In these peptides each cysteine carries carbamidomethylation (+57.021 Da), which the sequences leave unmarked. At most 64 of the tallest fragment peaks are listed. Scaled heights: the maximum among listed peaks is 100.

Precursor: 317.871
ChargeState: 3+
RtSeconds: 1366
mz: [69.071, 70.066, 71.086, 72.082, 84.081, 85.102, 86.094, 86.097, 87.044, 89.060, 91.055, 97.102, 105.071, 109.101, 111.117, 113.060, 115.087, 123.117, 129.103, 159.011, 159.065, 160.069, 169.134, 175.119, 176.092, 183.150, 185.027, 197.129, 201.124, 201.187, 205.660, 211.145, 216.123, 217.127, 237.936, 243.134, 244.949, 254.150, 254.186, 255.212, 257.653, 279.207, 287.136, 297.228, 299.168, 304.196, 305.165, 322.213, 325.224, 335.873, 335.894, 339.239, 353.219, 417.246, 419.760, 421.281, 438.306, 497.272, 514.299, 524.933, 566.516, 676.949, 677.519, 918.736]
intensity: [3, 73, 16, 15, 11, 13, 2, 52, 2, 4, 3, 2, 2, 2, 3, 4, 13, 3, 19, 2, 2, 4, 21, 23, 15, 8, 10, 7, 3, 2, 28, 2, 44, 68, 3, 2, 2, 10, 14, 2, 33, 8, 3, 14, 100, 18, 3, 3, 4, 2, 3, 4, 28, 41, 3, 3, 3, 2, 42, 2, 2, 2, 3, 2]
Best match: IKPVPLER
P(correct): 0.99
PTMs: none
Theoretical neutral mass: 950.5913 Da
Intensity explained: 38%
Bonds covered: 5 of 7
Protein: Fructose-bisphosphate aldolase, chromosomal (cbbAC, Q59100)
Taxon: Cupriavidus necator
Observed mass: 950.591 Da
Order not shown by the fragments: K2-P3, L6-E7
Interpreted peaks: 70.066 is imm. P | 72.082 is imm. V | 84.081 is imm. K-NH3 | 86.097 is imm. L/I | 175.119 is y1 | 211.145 is b4-NH3 2+ | 257.653 is y4 2+ | 287.136 is y2-NH3 | 322.213 is b3-NH3 | 325.224 is internal-KPV | 339.239 is b3 | 417.246 is y3 | 419.760 is y7 2+ | 421.281 is b4-NH3 | 438.306 is b4 | 497.272 is y4-NH3 | 514.299 is y4

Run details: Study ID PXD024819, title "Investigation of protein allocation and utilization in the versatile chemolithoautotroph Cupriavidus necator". Sample organism: Cupriavidus necator H16. Sample conditions: strain: H16 (DSM 428); genome: GCA_000009285.2; material: whole cells; setting: chemostat steady state; medium: minimal medium, ammonium limitation (fructose carbon source); dilution rate: 0.20 per hour. The proteins had been digested by trypsin. The measurements used Q Exactive HF as the mass spectrometer and HCD for fragmentation.